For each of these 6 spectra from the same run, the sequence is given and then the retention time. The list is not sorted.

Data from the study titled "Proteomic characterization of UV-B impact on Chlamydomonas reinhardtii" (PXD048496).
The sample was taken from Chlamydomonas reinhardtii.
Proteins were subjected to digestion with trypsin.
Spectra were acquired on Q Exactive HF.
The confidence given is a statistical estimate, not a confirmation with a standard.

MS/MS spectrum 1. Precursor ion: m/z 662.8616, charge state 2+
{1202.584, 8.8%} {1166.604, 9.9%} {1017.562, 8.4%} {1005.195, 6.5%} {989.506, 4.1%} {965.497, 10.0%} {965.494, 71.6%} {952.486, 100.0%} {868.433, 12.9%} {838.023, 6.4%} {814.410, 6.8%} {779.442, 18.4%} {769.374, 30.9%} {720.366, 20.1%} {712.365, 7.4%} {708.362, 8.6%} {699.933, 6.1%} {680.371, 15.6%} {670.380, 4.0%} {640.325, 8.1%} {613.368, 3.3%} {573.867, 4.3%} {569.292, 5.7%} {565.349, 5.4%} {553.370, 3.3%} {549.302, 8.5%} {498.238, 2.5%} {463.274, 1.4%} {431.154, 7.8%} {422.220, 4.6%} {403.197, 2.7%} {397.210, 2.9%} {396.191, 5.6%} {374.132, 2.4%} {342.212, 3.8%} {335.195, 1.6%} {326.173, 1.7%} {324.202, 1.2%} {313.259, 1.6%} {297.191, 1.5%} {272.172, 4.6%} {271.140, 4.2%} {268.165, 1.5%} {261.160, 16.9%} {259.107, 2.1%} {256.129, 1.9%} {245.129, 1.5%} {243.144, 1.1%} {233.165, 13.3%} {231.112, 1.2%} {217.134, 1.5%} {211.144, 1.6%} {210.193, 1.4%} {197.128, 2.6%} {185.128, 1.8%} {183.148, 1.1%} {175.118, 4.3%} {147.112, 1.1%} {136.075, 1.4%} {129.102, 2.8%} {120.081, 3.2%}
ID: LFVPVEAFSSTK (99%)
Fragment annotation:
147.11,y1
335.20,y3
422.22,y4
569.29,y5
640.33,y6
769.37,y7
868.43,y8
965.49,y9
261.16,b2
129.10,y1-H2O
342.21,b3-H2O
233.17,a2
326.17,internal-PVE
397.21,internal-PVEA
120.08,imm. F
RT (min): 61.2

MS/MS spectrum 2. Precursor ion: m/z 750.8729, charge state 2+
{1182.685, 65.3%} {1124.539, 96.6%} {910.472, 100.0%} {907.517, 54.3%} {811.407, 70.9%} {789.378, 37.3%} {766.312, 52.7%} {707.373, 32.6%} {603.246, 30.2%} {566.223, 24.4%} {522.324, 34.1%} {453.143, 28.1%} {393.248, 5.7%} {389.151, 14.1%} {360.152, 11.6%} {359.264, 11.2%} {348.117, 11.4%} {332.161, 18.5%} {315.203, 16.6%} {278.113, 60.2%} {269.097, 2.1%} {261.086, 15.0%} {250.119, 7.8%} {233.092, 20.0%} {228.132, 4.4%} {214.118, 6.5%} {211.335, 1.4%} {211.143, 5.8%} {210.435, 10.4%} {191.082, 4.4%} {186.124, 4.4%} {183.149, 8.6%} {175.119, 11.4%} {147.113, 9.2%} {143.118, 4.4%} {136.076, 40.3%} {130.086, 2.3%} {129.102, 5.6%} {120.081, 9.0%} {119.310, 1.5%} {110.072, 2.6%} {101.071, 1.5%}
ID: YNVDVVC(cam)EYLVK (99%)
Fragment annotation:
147.11,y1
359.26,y3
522.32,y4
811.41,y6
910.47,y7
278.11,b2
129.10,y1-H2O
130.09,y1-NH3
261.09,b2-NH3
360.15,b3-NH3
250.12,a2
389.15,internal-VC(cam)E
453.14,internal-C(cam)EY
136.08,imm. Y
RT (min): 60.9

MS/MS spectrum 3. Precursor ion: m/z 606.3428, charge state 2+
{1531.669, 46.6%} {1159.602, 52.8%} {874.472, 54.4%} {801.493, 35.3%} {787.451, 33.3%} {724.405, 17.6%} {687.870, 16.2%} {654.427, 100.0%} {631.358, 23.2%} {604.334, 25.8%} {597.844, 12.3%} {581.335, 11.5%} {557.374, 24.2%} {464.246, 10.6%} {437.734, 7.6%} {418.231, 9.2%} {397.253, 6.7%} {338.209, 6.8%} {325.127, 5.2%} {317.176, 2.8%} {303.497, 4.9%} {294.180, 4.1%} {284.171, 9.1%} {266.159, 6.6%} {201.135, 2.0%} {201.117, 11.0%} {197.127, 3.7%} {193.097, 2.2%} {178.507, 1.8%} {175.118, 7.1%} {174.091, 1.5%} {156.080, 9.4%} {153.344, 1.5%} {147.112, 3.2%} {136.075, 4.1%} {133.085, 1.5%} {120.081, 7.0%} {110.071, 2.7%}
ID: (pyro)-QILSGVAYLHK (99%)
Fragment annotation:
147.11,y1
284.17,y2
397.25,y3
631.36,y5
787.45,y7
874.47,y8
437.73,y8²⁺
338.21,b3
581.34,b6
266.16,y2-H2O
464.25,b5-H2O
197.13,a2
110.07,imm. H
136.08,imm. Y
RT (min): 53.5

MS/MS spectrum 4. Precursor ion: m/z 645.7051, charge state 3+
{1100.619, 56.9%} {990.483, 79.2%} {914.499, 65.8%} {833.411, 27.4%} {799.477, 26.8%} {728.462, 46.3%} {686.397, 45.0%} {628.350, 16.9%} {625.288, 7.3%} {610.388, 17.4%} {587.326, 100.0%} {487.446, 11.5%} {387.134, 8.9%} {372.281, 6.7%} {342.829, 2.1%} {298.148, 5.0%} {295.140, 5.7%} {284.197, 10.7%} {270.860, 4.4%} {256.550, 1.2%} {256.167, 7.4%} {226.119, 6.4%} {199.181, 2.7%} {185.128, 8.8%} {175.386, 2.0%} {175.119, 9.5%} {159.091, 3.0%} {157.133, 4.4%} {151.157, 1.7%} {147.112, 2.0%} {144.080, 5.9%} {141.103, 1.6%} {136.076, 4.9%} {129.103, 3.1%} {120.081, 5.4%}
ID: ALVALAAPQSVDLVGNQIR (99%)
Fragment annotation:
175.12,y1
587.33,y5
686.40,y6
799.48,y7
914.50,y8
185.13,b2
284.20,b3
610.39,b7
157.13,a2
226.12,internal-PQ
256.17,internal-ALA
RT (min): 68.6

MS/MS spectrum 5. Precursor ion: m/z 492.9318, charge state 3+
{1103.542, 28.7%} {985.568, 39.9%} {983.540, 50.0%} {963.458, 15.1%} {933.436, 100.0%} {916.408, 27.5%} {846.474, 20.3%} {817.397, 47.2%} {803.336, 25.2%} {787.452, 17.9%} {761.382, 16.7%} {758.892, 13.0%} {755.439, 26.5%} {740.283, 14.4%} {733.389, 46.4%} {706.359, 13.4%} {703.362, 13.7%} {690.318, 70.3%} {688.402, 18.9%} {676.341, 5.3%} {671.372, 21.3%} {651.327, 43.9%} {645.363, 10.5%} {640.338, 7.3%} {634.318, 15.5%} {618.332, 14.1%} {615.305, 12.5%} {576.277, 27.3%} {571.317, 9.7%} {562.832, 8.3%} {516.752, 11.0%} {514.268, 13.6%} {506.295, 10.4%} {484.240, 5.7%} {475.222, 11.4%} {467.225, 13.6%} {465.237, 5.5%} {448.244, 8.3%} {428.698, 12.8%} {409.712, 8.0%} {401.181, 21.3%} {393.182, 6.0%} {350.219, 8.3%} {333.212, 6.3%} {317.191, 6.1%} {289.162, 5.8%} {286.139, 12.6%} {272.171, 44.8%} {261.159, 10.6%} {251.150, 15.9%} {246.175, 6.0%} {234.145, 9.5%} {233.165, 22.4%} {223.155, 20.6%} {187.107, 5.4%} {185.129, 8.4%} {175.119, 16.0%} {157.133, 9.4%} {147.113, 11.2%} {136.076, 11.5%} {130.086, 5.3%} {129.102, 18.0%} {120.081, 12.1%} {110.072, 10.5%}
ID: IFLAVDKNTGENR (99%)
Fragment annotation:
175.12,y1
289.16,y2
475.22,y4
576.28,y5
690.32,y6
409.71,y7²⁺
933.44,y8
467.23,y8²⁺
516.75,y9²⁺
1103.54,y10
261.16,b2
401.18,y3-NH3
916.41,y8-NH3
233.17,a2
286.14,internal-AVD
120.08,imm. F
RT (min): 17.6

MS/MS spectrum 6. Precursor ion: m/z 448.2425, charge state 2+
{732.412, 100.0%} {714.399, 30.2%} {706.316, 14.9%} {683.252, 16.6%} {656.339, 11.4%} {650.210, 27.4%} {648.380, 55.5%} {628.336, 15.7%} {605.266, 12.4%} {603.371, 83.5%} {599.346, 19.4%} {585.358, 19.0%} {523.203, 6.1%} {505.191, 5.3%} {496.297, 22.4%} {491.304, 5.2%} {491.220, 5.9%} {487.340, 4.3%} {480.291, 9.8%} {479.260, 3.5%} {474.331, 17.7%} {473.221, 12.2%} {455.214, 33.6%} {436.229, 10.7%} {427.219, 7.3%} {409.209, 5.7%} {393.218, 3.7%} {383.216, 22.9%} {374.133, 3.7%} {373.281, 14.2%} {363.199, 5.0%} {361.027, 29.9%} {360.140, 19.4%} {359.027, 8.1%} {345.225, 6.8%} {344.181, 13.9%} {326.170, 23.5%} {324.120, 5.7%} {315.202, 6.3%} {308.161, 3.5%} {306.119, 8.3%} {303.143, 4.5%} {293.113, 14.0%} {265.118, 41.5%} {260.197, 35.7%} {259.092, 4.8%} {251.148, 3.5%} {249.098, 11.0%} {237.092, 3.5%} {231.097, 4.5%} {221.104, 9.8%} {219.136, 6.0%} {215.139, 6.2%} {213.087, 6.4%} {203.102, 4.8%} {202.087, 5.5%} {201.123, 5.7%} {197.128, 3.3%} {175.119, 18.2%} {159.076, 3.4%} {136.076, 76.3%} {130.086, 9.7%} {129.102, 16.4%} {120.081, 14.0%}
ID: YEETILK (99%)
Fragment annotation:
260.20,y2
373.28,y3
474.33,y4
603.37,y5
732.41,y6
293.11,b2
523.20,b4
129.10,y1-H2O
130.09,y1-NH3
585.36,y5-H2O
714.40,y6-H2O
505.19,b4-H2O
265.12,a2
197.13,internal-TI-H2O
203.10,internal-ET-CO
213.09,internal-ET-H2O
215.14,internal-TI
231.10,internal-ET
259.09,internal-EE
326.17,internal-ETI-H2O
344.18,internal-ETI
360.14,internal-EET
473.22,internal-EETI
136.08,imm. Y
RT (min): 16.6